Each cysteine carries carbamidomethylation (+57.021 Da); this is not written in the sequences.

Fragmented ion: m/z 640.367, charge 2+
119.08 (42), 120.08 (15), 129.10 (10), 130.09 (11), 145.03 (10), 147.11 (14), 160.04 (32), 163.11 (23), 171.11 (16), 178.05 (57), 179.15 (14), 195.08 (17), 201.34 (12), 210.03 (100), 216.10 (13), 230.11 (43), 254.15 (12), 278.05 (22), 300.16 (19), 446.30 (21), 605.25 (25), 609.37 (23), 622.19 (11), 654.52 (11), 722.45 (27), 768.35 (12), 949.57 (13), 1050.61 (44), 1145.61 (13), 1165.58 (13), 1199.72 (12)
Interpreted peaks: [(147.11, "y1 +K"), (446.30, "y4 +SLV"), (609.37, "y5 +Y"), (722.45, "y6 +L"), (949.57, "y8 +NL"), (1050.61, "y9 +T"), (230.11, "b2 +TQ"), (129.10, "y1-18"), (130.09, "y1-17")]
Match: TQTNLLYSLVK (prob. 99%)
Elemental formula: C58H98N14O18
Matched intensity: 29%
Bond coverage: 6 of 10
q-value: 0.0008
Measured neutral mass: 1278.719 Da

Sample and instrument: Enzyme: trypsin. Instrument: Q Exactive, HCD.